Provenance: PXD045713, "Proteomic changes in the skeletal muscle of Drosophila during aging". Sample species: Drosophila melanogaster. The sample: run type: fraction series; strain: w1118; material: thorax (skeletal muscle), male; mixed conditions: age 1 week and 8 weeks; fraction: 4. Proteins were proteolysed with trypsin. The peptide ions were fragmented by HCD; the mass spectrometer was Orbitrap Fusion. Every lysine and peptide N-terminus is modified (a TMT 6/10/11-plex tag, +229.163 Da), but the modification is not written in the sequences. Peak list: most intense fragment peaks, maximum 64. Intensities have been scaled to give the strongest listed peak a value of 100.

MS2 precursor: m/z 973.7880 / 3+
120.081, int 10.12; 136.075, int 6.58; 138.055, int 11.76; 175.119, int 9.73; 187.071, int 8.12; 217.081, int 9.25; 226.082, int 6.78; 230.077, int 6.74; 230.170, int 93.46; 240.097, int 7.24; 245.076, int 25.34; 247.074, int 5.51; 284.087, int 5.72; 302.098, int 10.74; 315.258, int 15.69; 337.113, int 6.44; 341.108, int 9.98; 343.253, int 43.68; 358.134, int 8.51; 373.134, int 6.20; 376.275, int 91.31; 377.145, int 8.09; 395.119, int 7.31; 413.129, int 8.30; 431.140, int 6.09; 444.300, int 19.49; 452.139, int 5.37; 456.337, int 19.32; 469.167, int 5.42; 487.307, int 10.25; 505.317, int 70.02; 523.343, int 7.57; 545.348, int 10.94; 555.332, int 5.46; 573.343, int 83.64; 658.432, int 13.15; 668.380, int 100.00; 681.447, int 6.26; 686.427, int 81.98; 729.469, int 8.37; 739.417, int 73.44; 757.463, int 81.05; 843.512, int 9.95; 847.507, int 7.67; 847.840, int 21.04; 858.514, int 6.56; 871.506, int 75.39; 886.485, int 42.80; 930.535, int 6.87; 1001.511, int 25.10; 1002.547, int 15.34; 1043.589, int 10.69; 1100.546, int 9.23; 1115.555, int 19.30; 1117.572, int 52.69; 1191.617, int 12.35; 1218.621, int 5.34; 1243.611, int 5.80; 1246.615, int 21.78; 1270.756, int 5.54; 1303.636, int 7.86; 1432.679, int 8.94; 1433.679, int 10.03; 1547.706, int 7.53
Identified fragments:
376.275	y1
505.317	y2
668.380	y3
739.417	y4
886.485	y5
1001.511	y6
1115.555	y7
1243.611	y8
343.253	b1
444.300	b2
573.343	b3
686.427	b4
757.463	b5
871.506	b6
1002.547	b7
1117.572	b8
1246.615	b9
1303.636	b10
1432.679	b11
1547.706	b12
487.307	y2-18
555.332	b3-18
1100.546	b8-17
315.258	a1
545.348	a3
658.432	a4
729.469	a5
843.512	a6
1218.621	a9
187.071	int(EG)
217.081	int(DE-28)
230.077	int(ND)
245.076	int(DE)
247.074	int(MD)
284.087	int(DEG-18)
302.098	int(DEG)
358.134	int(QND)
373.134	int(DEQ)
377.145	int(NDF)
431.140	int(DEGE)
120.081	imm. F
136.075	imm. Y
230.170	tag ion
1433.679	b11 iso1
Top candidate: LTELANMDEGEDEQNDFAYEK (prob. 0.99)
Theoretical neutral mass: 2918.3533 Da
Precursor error: -3.8 ppm
Intensity explained: 87%
Species: Drosophila melanogaster
Neutral mass: 2918.342 Da
Order not shown by the fragments: none